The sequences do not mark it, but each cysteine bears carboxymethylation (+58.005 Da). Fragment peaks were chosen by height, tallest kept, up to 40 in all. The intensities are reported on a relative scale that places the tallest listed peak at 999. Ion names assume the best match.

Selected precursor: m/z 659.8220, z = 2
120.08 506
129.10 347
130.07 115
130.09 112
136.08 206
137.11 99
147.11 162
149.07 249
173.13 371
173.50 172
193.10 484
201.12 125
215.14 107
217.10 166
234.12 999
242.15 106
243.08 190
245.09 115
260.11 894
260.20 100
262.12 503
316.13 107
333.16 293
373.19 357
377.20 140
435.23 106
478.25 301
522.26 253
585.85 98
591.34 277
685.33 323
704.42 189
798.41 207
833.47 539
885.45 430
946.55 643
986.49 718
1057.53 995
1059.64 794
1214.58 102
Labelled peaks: 147.11 -> y1 +K, 260.20 -> y2 +I, 522.26 -> y4 +S(+27.99)M(+15.99), 685.33 -> y5 +Y, 798.41 -> y6 +L, 885.45 -> y7 +S, 986.49 -> y8 +T, 1057.53 -> y9 +A, 262.12 -> b2 +NF, 333.16 -> b3 +A, 129.10 -> y1-H2O, 130.09 -> y1-NH3, 245.09 -> b2-NH3, 316.13 -> b3-NH3, 234.12 -> a2, 173.13 -> internal SL-CO, 201.12 -> internal SL, 120.08 -> Imm-F, 136.08 -> Imm-Y
Suggested sequence: NFATSLYS(+27.99)M(+15.99)IK, probability 0.90
Modifications: formylation on S8 and oxidation on M9; Formula: C59H91N13O19S; Monoisotopic mass: 1317.6275 Da; Precursor error: +1.5 ppm; Share of listed intensity explained: 53%; Bond coverage: 8 of 10; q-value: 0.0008; Precursor neutral mass: 1317.629 Da; Stretches of unproven order: N1-F2, S8-M9

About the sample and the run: Organism(s): Sus scrofa. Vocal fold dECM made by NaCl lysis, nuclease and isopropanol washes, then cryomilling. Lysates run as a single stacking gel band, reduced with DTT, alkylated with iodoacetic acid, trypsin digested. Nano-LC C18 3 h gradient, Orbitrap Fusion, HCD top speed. Experimental condition: material: vocal fold; treatment: decellularized. Digestion of the proteins employed trypsin. Mass spectrometer used: Orbitrap Fusion.